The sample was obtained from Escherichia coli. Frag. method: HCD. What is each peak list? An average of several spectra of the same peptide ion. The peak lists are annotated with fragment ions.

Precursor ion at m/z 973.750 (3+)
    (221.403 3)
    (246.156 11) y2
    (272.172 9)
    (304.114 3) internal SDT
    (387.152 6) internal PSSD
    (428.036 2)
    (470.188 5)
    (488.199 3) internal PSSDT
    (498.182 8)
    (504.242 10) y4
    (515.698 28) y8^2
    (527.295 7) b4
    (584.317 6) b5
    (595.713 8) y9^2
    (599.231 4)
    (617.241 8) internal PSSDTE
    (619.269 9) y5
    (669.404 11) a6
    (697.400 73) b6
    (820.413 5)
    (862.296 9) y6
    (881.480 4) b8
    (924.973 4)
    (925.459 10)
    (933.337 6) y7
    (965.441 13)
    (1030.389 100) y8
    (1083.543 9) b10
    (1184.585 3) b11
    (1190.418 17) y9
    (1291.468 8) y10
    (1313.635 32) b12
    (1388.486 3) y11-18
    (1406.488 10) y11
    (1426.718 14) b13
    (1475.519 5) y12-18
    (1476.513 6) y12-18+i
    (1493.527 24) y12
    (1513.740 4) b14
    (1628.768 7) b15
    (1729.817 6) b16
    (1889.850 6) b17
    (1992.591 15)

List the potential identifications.
REQLGLPSSDTEISDTC(cam)PAY(ph)DEEAR (99%)

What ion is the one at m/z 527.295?
m/z 527.295 corresponds to b4, i.e. the first 4 residues (REQL), charge 1+.